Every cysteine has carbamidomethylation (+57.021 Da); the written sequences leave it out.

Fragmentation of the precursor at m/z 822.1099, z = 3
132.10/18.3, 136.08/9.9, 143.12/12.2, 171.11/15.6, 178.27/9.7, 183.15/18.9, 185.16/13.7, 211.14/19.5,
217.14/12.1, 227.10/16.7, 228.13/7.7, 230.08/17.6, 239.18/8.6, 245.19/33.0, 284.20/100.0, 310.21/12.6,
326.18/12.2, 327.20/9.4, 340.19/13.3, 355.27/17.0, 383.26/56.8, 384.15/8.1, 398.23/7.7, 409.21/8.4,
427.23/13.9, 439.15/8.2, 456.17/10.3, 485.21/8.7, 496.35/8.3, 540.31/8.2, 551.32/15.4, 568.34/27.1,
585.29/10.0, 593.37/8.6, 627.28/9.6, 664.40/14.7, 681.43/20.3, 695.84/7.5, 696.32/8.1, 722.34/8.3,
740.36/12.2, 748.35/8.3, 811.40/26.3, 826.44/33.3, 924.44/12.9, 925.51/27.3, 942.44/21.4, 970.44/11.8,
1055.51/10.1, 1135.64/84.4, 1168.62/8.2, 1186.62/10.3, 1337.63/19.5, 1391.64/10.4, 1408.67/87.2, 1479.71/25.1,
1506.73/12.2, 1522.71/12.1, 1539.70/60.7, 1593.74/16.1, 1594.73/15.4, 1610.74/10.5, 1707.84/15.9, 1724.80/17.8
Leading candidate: GILVINAPDGNTISATEHTLAMLL
Chance of being right: 90%
Mods: none | Elemental formula: C108H182N28O35S | Mass error: +1.4 ppm | Neutral mass: 2463.308 Da | Termini: one end was not made by the enzyme
Labelled peaks:
284.20: b3
383.26: b4
245.19: y2
681.43: b7
132.10: y1
355.27: a4
171.11: b2
664.40: b7-NH3
143.12: a2
1186.62: y11
327.20: internal VIN
593.37: b6-NH3
496.35: b5
384.15: internal PDGN

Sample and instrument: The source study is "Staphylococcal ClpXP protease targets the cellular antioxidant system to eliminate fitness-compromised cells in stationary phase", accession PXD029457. Taxon: Staphylococcus aureus. The digestion used trypsin. Acquired on Orbitrap Fusion Lumos.